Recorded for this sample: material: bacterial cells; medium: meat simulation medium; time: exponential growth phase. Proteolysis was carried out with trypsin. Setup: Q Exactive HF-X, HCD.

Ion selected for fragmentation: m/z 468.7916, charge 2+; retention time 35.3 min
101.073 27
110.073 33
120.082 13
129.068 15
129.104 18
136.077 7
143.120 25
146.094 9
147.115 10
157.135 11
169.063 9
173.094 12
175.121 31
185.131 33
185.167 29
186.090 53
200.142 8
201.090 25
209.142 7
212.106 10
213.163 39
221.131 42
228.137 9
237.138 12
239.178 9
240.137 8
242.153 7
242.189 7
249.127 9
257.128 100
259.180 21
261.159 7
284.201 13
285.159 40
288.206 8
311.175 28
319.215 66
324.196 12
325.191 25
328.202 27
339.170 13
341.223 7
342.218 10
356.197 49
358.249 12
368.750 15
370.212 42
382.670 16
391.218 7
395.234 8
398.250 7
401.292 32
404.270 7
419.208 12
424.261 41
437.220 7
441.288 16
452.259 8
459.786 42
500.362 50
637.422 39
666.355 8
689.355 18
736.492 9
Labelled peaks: 175.12 y1 | 288.21 y2 | 401.29 y3 | 500.36 y4 | 637.42 y5 | 319.22 y5++ | 736.49 y6 | 368.75 y6++ | 404.27 y7++ | 201.09 b2 | 437.22 b4 | 325.19 b6++ | 419.21 b4-H2O | 173.09 a2 | 459.79 precursor-H2O++ | 110.07 Imm-H
Rank 1: EAVHVILR
Certainty: 0.99
PTMs: none
Formula: C42H73N13O11
Explained intensity: 31%
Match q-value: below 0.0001
Order taken from the database: none